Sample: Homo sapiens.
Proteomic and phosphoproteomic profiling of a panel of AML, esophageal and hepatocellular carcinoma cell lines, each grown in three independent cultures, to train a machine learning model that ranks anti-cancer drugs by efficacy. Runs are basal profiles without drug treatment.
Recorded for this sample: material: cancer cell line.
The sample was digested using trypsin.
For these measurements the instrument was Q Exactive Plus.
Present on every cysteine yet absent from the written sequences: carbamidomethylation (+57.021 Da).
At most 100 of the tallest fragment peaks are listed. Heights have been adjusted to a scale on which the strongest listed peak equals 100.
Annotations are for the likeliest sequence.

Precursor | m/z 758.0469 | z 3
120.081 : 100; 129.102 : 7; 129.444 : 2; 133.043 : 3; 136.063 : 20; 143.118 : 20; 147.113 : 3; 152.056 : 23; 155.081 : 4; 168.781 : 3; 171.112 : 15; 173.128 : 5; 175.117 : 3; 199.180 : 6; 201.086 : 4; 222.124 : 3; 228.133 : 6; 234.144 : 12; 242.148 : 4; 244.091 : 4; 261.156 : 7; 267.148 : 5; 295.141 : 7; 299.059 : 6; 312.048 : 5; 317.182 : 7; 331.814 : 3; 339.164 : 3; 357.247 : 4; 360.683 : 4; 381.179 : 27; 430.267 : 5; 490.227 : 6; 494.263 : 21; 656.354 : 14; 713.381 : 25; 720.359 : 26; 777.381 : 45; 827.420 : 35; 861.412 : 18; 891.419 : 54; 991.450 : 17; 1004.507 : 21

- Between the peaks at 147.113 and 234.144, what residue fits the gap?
  Subtraction gives 87.031, which matches the residue mass of serine (S) (87.032).

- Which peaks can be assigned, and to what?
  imm(F): 120.081
y1-18: 129.102
a2: 143.118
y1: 147.113
internal GP: 155.081
b2: 171.112
internal IN: 228.133
y2: 234.144
b3: 242.148
internal NE: 244.091
internal FF-28: 267.148
internal FF: 295.141
y3-64: 317.182
b4-17: 339.164
y6^2: 360.683
y3: 381.179
y4-64: 430.267
y4: 494.263
y7-64: 713.381
y6: 720.359
y7: 777.381
y8-64: 827.420
b9: 861.412
y8: 891.419
b10-17: 991.450
y9: 1004.507

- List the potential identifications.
  AVANETGAFFFLINGPEIM(ox)SK (0.99)

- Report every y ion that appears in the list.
  y1, y2, y3, y4, y6, y7, y8 and y9.